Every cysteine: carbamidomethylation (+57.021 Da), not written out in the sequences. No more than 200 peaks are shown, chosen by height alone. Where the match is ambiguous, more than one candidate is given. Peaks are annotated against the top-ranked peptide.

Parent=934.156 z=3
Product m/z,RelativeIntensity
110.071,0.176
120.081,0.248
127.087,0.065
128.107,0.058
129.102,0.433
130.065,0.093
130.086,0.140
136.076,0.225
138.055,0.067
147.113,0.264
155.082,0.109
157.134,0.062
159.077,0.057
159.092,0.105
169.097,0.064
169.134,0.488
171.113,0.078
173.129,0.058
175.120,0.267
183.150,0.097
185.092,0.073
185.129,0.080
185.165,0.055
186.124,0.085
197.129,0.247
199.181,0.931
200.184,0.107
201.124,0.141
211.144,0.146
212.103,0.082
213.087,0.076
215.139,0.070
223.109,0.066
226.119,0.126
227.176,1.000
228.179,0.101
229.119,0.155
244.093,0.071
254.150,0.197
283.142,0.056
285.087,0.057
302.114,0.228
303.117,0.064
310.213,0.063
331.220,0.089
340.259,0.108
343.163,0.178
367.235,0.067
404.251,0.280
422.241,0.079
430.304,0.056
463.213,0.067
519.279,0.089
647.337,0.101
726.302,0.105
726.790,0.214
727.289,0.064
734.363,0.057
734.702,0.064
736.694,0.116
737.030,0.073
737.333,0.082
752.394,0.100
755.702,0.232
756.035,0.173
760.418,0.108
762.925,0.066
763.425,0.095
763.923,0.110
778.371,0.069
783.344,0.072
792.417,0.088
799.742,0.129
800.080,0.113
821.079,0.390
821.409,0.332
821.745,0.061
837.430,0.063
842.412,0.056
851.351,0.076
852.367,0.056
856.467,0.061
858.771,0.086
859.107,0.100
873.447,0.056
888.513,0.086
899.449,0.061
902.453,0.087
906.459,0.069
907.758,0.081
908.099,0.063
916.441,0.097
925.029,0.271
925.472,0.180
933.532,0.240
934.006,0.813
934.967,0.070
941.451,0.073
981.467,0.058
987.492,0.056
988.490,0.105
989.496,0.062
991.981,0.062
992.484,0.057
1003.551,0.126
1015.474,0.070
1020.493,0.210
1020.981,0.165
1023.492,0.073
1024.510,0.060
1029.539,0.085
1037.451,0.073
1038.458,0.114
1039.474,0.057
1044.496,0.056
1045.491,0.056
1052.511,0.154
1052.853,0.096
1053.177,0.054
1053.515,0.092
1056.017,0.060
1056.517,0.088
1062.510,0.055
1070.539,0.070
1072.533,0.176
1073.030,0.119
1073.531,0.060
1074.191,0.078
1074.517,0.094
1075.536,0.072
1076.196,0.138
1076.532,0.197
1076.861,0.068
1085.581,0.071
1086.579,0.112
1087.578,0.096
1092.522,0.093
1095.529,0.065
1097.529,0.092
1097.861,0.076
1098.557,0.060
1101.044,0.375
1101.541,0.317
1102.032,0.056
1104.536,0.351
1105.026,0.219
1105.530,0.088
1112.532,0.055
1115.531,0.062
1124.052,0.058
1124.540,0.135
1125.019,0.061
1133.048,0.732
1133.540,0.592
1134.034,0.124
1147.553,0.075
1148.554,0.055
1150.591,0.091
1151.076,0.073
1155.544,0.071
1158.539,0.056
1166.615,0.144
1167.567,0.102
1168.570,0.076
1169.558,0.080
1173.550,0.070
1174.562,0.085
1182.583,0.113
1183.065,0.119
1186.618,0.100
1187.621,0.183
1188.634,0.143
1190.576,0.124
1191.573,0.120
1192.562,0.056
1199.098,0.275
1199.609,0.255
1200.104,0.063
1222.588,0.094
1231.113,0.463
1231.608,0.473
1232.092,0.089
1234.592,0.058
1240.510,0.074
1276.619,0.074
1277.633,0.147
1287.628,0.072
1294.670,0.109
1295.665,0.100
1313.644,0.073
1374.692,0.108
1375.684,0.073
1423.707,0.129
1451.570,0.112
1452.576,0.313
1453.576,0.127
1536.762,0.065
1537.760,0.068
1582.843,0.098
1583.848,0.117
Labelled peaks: 147.11 y1 +K, 404.25 y4 +GSI, 519.28 y5 +D, 647.34 y6 +Q, 760.42 y7 +L, 888.51 y8 +K, 1003.55 y9 +D, 1166.62 y10 +Y, 1294.67 y11 +Q, 1423.71 y12 +E, 842.41 y14(2+) +M[Oxidation]L, 906.46 y15(2+) +Q, 991.98 y17(2+) +GN, 1020.49 y18(2+) +G, 1056.02 y19(2+) +A, 1104.54 y20(2+) +P, 1133.05 y21(2+) +G, 1182.58 y22(2+) +V, 1231.11 y23(2+) +P, 821.08 y23(3+), 858.77 y24(3+) +L, 227.18 b2 +LI, 340.26 b3 +L, 1199.10 b22(2+), 129.10 y1-H2O, 130.09 y1-NH3, 1277.63 y11-NH3, 988.49 y18-CH4SO(2+), 1072.53 y20-CH4SO(2+), 1095.53 y20-H2O(2+), 1101.04 y21-CH4SO(2+), 1124.05 y21-H2O(2+), 1124.54 y21-NH3(2+), 1222.59 y23-NH3(2+), 199.18 a2, 226.12 int(GPA), 254.15 int(PVG), 283.14 int(GPAG), 310.21 int(LPV), 367.24 int(LPVG), 422.24 int(PVGPA), 136.08 imm Y, 200.18 a2 iso1, 228.18 b2 iso1, 821.41 y23(3+) iso1, 821.75 y23(3+) iso2, 859.11 y24(3+) iso1, 992.48 y17(2+) iso1, 1056.52 y19(2+) iso1, 1073.03 y20-CH4SO(2+) iso1, 1073.53 y20-CH4SO(2+) iso2, 1101.54 y21-CH4SO(2+) iso1, 1133.54 y21(2+) iso1, 1134.03 y21(2+) iso2, 1199.61 b22(2+) iso1, 1200.10 b22(2+) iso2, 1231.61 y23(2+) iso1, 1295.67 y11 iso1
Likeliest peptide: LILPVGPAGGNQM[Oxidation]LEQYDKLQDGSIK (high, 99%)
Modified residues: oxidation on M13; Formula: C123H202N32O40S; Calculated monoisotopic mass: 2799.4477 Da; Explained intensity: 44%; Cleavages seen: 20 of 25; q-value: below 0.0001; Organism: Homo sapiens; Measured neutral mass: 2799.446 Da; Order not fixed by the main ion series: G10-N11, M13-L14, G23-I25

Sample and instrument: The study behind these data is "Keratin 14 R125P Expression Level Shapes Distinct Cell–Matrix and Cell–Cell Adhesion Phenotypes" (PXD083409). The sample derives from Homo sapiens. The sample: material: integrin adhesion complexes from keratinocytes; time: 72 h culture; extract: DTBP-crosslinked integrin adhesion complex isolation, in-gel trypsin digestion. Digested with trypsin. The instrument in this experiment was Q Exactive HF.